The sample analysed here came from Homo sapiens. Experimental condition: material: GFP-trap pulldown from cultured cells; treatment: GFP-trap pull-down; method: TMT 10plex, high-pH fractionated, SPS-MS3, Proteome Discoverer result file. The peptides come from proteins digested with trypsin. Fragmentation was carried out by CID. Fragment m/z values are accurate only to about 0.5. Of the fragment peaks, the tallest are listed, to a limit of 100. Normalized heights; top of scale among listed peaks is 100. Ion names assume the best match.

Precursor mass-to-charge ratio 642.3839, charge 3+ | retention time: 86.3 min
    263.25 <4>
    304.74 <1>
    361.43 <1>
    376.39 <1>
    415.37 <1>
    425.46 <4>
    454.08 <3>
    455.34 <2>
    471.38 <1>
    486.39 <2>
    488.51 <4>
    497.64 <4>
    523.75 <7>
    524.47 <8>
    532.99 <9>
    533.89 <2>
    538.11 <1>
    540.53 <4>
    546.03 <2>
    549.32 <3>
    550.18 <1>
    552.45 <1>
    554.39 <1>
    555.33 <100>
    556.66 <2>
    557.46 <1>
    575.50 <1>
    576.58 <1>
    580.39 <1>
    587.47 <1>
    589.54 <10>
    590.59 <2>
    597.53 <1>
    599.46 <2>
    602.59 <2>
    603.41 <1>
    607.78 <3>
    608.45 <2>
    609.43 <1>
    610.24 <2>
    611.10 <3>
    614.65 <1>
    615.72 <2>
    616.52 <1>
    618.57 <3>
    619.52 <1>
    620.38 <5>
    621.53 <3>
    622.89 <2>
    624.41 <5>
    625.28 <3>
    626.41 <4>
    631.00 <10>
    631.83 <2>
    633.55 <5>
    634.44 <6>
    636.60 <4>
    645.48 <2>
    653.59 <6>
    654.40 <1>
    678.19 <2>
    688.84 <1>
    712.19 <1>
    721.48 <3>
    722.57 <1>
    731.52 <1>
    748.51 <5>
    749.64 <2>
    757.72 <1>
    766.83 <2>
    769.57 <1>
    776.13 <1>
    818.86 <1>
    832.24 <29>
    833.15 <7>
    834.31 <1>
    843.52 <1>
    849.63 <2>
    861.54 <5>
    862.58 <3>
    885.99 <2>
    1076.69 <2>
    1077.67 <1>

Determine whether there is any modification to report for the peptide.
Yes. Mods: a TMT 6/10/11-plex tag on the N-terminus and a TMT 6/10/11-plex tag on K11.

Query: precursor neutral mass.
The value is 1924.130 Da, the product of (m/z − 1.00728) and 3.

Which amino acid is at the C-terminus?
Phenylalanine (F).

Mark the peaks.
| m/z | ion |
|---|---|
| 263.25 | y2 |
| 620.38 | y3 |
| 748.51 | y4 |
| 861.54 | y5 |
| 1076.69 | y8 |
| 721.48 | b4 |
| 425.46 | b5(2+) |
| 532.99 | b8(2+) |
| 589.54 | b9(2+) |
| 653.59 | b10(2+) |
| 832.24 | b11(2+) |
| 555.33 | b11(3+) |
| 722.57 | b4 13C |
| 749.64 | y4 13C |
| 862.58 | y5 13C |
| 1077.67 | y8 13C |

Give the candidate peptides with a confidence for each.
[TMT6plex]-LQHLQGSALQK[TMT6plex]PF (high)